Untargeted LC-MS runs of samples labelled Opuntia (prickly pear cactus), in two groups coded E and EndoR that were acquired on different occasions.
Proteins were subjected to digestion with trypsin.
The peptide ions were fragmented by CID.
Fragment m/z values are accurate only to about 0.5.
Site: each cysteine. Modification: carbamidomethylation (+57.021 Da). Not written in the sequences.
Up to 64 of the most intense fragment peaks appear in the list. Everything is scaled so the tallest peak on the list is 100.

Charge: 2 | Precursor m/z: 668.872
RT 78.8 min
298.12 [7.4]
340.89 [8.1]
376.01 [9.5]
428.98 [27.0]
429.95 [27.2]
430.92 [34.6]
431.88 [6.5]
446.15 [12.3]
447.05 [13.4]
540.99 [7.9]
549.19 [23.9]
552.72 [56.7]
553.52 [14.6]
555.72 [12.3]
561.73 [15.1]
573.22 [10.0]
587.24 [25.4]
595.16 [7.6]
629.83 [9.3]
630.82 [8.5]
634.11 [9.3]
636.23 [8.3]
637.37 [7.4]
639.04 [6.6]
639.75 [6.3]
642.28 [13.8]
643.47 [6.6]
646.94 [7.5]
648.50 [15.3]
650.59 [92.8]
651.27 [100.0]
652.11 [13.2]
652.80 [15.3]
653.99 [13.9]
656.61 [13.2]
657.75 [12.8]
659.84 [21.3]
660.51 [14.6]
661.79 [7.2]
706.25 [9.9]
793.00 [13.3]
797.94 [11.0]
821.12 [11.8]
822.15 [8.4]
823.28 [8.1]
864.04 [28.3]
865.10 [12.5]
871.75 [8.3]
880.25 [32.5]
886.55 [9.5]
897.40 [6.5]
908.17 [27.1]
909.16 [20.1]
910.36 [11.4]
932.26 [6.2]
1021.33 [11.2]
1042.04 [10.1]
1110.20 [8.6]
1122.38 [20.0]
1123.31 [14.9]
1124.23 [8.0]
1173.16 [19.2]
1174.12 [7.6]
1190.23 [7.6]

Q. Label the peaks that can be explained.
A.
y4: 446.15
y6: 706.25
y7: 821.12
y8: 908.17
y9: 1021.33
y10: 1122.38
y10 2+: 561.73
b4: 428.98
b11: 1190.23
y5-H2O: 540.99
y10-H2O 2+: 552.72
b3-H2O: 298.12
prec-H2O 2+: 659.84
y8 isotope: 909.16
y10 isotope: 1123.31

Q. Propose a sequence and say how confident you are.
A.
* ITTLSDFIDAIK | confident

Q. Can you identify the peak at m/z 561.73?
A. The peak at m/z 561.73 belongs to y10 2+, i.e. the last 10 residues (TLSDFIDAIK), charge 2+.

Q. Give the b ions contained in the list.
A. b4 and b11.

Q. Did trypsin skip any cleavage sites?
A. None present.

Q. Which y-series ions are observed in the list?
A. y4, y6, y7, y8, y9 and y10.